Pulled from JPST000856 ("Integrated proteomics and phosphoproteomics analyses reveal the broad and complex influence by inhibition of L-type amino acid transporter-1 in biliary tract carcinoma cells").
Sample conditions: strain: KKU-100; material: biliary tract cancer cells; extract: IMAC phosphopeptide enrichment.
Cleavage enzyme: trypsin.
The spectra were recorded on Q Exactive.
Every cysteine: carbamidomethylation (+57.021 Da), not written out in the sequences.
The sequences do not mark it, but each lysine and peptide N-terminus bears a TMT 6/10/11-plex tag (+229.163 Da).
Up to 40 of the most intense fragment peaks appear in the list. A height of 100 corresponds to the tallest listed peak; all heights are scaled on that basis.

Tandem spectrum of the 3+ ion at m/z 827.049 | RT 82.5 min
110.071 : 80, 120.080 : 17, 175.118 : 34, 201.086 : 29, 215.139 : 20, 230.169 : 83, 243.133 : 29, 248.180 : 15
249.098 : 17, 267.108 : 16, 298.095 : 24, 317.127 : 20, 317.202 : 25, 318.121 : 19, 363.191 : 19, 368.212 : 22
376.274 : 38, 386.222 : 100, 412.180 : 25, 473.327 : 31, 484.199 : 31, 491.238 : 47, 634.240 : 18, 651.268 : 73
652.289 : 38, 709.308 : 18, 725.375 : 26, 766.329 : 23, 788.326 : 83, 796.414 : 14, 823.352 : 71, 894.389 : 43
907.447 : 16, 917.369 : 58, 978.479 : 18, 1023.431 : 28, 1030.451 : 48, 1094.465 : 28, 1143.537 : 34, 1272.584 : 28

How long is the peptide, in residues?
Its length is 21 residues.

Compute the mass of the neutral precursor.
Subtract 1.00728 from the m/z and multiply the result by 3: 2478.125 Da.

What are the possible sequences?
1. SS[+79.9663]PAGGGAEALELLEHCGVCR 98%

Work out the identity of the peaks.
110.071 [imm H] | 175.118 [y1] | 201.086 [internal AE] | 215.139 [internal LE-CO] | 230.169 [intact tag] | 243.133 [internal LE] | 249.098 [internal EH-H2O] | 267.108 [internal EH] | 298.095 [internal HC] | 317.127 [internal CGV] | 317.202 [b1] | 318.121 [y2-NH3] | 386.222 [b2-H3PO4] | 484.199 [b2] | 491.238 [y4] | 634.240 [y5-NH3] | 651.268 [y5] | 652.289 [b4] | 709.308 [b5] | 725.375 [b7-H3PO4] | 766.329 [b6] | 788.326 [y6] | 796.414 [b8-H3PO4] | 823.352 [b7] | 894.389 [b8] | 917.369 [y7] | 1023.431 [b9] | 1030.451 [y8] | 1094.465 [b10] | 1143.537 [y9] | 1272.584 [y10]

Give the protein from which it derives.
Transcription intermediary factor 1-beta (TRIM28, Q13263), residues 49 to 69.

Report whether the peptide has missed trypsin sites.
No missed sites.

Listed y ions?
y1, y4, y5, y6, y7, y8, y9 and y10.